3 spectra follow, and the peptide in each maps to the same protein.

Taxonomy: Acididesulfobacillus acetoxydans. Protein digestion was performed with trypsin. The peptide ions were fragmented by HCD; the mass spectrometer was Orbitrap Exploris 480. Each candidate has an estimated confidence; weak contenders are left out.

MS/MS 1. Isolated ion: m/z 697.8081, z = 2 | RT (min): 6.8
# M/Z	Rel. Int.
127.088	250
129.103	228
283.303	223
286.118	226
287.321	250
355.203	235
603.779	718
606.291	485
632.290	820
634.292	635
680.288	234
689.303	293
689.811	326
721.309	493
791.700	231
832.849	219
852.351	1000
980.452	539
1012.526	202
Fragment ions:
b3	286.118
y10++	603.779
y5	606.291
y11++	632.290
p-NH3++	689.303
p-NH3++ isotope	689.811
y6	721.309
y7	852.351
y8	980.452
Possible sequences:
- MGPEKMDSTENR	99%

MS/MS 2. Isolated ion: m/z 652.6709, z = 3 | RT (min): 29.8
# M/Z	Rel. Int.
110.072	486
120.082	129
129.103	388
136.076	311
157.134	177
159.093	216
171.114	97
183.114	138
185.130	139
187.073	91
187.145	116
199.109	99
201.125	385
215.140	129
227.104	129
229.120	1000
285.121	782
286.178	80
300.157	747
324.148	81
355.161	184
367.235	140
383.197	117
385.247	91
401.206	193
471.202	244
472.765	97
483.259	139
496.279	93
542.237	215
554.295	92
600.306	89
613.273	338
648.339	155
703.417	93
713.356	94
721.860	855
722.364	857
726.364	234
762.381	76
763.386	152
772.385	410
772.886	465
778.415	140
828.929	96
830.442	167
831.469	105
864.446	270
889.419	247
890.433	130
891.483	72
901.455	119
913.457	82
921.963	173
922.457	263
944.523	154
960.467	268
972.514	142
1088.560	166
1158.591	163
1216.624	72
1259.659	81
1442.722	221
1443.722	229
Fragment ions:
Imm-H	110.072
Imm-Y	136.076
int. AL-CO	157.134
Imm-W	159.093
int. TP-CO	171.114
int. AL	185.130
int. DA	187.073
int. LT-CO	187.145
int. TP	199.109
a2	201.125
int. LT	215.140
int. PE	227.104
b2	229.120
y2	285.121
int. ALT	286.178
b3	300.157
int. WH	324.148
int. PEQ	355.161
int. DALT	401.206
y3	471.202
int. PEQK	483.259
b5-H2O	496.279
y4	542.237
int. PEQKA	554.295
y10-NH3++	600.306
y5	613.273
y12-NH3++	713.356
y12++	721.860
y12++ isotope	722.364
y6	726.364
y13-H2O++	763.386
y13++	772.385
y13++ isotope	772.886
y14++	828.929
y15++	864.446
y7	889.419
y16-NH3++	913.457
y16++	921.963
y16++ isotope	922.457
y8	960.467
y9	1088.560
y10	1216.624
y12	1442.722
y12 isotope	1443.722
Possible sequences:
- IDALTPEQKAYLAAWHE	99%

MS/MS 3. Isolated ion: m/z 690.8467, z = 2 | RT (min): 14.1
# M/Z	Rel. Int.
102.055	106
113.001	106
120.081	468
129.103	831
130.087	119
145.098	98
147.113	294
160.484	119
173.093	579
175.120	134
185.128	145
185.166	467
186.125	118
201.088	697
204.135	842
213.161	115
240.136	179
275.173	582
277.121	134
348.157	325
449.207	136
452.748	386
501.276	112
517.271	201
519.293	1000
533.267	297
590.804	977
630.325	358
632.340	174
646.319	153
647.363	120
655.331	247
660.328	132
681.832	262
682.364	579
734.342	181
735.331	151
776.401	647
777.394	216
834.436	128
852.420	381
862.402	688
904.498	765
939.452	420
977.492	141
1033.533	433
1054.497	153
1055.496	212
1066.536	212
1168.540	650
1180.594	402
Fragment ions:
Imm-E	102.055
Imm-F	120.081
y1-H2O	129.103
y1-NH3	130.087
y1	147.113
a2	173.093
y2-H2O	186.125
b2	201.088
y2	204.135
y3	275.173
int. EF	277.121
b3	348.157
y8++	452.748
y9++	517.271
y5	519.293
y10++	590.804
y6-NH3	630.325
y11-H2O++	646.319
y6	647.363
y11++	655.331
p-H2O++	681.832
b6	734.342
y7	776.401
b7	862.402
y8	904.498
y9	1033.533
y10	1180.594
Possible sequences:
- AEFEKEQPFAGK	99%

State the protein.
Adenosylhomocysteinase (ahcY, A0A8S0W2Z2).

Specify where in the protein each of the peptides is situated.
MGPEKMDSTENR (1-12), AEFEKEQPFAGK (43-54), IDALTPEQKAYLAAWHE (409-425).

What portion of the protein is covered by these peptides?
41 of 425 residues, which is 10%.